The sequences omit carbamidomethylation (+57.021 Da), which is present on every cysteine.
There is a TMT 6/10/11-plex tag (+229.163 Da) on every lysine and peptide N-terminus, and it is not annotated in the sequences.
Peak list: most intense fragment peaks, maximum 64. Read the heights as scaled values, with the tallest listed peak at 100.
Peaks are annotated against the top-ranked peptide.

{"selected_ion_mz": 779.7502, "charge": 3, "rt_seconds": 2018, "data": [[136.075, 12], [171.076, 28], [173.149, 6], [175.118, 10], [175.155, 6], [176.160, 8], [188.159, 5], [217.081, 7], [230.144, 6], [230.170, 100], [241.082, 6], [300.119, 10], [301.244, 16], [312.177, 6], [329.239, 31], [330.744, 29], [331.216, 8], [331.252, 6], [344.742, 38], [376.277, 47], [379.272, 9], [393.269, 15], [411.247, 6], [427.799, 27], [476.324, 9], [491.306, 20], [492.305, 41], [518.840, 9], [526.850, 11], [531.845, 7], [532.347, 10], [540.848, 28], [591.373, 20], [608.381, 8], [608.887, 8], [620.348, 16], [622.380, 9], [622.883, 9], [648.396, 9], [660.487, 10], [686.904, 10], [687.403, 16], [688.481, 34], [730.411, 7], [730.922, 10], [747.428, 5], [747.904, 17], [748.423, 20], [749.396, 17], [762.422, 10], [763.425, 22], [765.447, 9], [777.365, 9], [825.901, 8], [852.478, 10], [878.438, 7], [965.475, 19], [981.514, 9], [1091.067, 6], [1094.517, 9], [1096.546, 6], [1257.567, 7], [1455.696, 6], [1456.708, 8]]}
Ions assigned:
376.277 → y1
491.306 → y2
620.348 → y3
749.396 → y4
878.438 → y5
965.475 → y6
1094.517 → y7
1257.567 → y8
1455.696 → y10
331.216 → b1
688.481 → b2
344.742 → b2++
393.269 → b3++
540.848 → b6++
622.380 → b7++
686.904 → b8++
730.411 → b9++
981.514 → b13++
531.845 → b6-H2O++
660.487 → a2
136.075 → imm Y
230.170 → tag ion
622.883 → b7++ M+1
687.403 → b8++ M+1
1456.708 → y10 M+1
Rank 1: TKPPPTYESEEEDK [99%]
PTMs: only the fixed ones; Calculated monoisotopic mass: 2336.2356 Da; Intensity explained: 49%; From protein: Bromodomain-containing protein 4 (Brd4, Q9ESU6); Location: 594-607; Taxon: Mus musculus

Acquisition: The study covers Homo sapiens and Mus musculus. Sample details: method: TMT isobaric labelling, high pH reversed-phase fractionation, nanoLC-MS/MS DDA; fraction: fraction 10. Proteins were digested with trypsin. Fragmentation by HCD.